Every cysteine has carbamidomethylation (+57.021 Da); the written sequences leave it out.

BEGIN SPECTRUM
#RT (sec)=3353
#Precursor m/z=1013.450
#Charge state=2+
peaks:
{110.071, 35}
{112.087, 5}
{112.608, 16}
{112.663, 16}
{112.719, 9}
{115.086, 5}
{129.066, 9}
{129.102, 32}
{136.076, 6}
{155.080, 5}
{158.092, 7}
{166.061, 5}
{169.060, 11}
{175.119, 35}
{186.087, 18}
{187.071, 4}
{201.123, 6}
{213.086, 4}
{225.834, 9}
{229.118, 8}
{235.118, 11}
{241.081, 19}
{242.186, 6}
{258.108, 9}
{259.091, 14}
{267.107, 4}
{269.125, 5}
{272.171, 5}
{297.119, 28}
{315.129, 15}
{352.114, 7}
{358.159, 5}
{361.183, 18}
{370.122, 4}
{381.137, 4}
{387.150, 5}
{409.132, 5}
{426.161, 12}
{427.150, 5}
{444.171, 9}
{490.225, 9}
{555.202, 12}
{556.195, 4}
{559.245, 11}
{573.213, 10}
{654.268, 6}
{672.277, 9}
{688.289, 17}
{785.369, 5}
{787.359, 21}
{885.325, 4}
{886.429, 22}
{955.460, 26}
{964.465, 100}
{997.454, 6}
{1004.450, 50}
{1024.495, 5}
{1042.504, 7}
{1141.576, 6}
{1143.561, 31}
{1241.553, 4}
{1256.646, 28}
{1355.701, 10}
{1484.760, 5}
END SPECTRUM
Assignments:
112.087,imm(R-17)
158.092,y(1)-17
169.060,b(2)-18
175.119,y(1)
186.087,int GQ
187.071,b(2)
201.123,int EV-28
229.118,int EV
241.081,int EE-18
242.186,int LK
258.108,int QE
259.091,int EE
297.119,b(3)-18
315.129,b(3)
358.159,int EEV
361.183,y(3)
387.150,int QEE
426.161,b(4)-18
427.150,b(4)-17
444.171,b(4)
490.225,y(4)
555.202,b(5)-18
559.245,y(5)-98
573.213,b(5)
654.268,b(6)-18
672.277,b(6)
688.289,y(6)-98
785.369,b(7)
787.359,y(7)-98
885.325,y(7)
886.429,y(8)-98
964.465,p-98^2+
1004.450,p-18^2+
1024.495,b(9)-18
1042.504,b(9)
1141.576,b(10)
1143.561,y(10)-98
1256.646,y(11)-98
1355.701,y(12)-98
1484.760,y(13)-98
Match: EGQEEVLKEVVES(ph)EGER, near certain, 98%
Mods: phosphorylation on S13
Chemical formula: C80H133N22O37P
Calculated mass: 2024.8940 Da
Share of listed intensity explained: 72%
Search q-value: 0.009

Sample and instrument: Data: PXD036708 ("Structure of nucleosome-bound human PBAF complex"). The biological source of the sample is Homo sapiens. The sample: strain: Expi293F; material: purified recombinant PBAF complex bound to acetylated nucleosome; treatment: DSS cross-linking with ADP-BeF3. The digesting enzyme was trypsin. Instrument: Q Exactive; fragmentation: HCD.